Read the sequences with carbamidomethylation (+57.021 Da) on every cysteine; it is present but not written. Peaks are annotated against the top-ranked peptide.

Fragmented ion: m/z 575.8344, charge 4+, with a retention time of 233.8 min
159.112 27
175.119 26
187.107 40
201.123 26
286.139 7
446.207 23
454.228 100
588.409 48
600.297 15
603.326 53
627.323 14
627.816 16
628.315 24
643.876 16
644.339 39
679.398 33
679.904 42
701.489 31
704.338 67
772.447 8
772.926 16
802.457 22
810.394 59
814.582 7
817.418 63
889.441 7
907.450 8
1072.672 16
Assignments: 588.409: y(5), 701.489: y(6), 814.582: y(7), 1072.672: y(9), 643.876: y(11)++, 679.398: y(12)++, 772.447: y(14)++, 644.339: b(6), 627.323: b(6)-NH3, 286.139: int VAD, 446.207: int KGEM, 679.904: y(12)++ iso1
Best candidate: VVKGEMLSVADVEEILSIKLK
Confidence: 0.90
Runners-up: none
Mods: none; Precursor mass error: +0.5 ppm; Explained intensity: 33%; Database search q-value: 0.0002; Source protein: Septum site-determining protein MinD (minD, Q88M42); Location: 187-207; Protein's organism: Pseudomonas putida; Neutral mass: 2299.308 Da; Residues whose order the peaks leave open: V1-M6, S8-V9, D11-V12, S17-K21

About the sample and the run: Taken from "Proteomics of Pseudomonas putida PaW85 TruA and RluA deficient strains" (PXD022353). The sample under study is from Pseudomonas putida KT2440. Conditions of this sample: strain: PaW85 (KT2440 isogenic); material: whole cells; genotype: wild type; medium: M9 glucose + casamino acids; time: mid-log phase. Protease used: trypsin. The spectra were recorded on LTQ Orbitrap XL.